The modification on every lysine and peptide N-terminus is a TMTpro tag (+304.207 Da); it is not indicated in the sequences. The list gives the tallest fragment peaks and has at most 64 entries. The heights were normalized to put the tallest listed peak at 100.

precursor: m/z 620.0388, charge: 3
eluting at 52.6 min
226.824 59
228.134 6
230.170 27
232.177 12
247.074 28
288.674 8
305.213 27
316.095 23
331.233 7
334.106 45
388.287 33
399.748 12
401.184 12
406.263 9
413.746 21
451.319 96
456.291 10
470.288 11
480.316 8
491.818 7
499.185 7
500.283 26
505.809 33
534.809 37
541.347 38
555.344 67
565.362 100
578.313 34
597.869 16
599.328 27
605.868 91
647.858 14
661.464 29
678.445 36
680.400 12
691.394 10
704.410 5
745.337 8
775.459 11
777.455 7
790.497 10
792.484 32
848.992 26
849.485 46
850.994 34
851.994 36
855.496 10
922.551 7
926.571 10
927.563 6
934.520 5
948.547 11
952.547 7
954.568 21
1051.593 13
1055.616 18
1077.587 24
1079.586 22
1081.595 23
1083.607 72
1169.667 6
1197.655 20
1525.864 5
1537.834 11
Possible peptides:
1. RDIHLEEPIK (99%)
Modifications: only the fixed ones | Molecular formula: C71[13C]14H142N18[15N]4O23 | Calculated monoisotopic mass: 1857.0969 Da | Cleavages seen: 7 of 9 | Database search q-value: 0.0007 | Taxon: Bdellovibrio bacteriovorus
Assignments:
288.674 b2++
305.213 intact tag
331.233 y3++
413.746 b4++
451.319 y1
470.288 b5++
534.809 b6++
599.328 b7++
647.858 b8++
661.464 y3
790.497 y4
922.551 b5-NH3
1051.593 b6-NH3
1197.655 b7

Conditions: Species of origin: Bdellovibrio bacteriovorus HD100. The sample: strain: HD100 and K-12 MG1655; material: cell pellet; genotype: wild type; medium: Ca/HEPES buffer. Enzyme: trypsin. MS used: Orbitrap Fusion Lumos.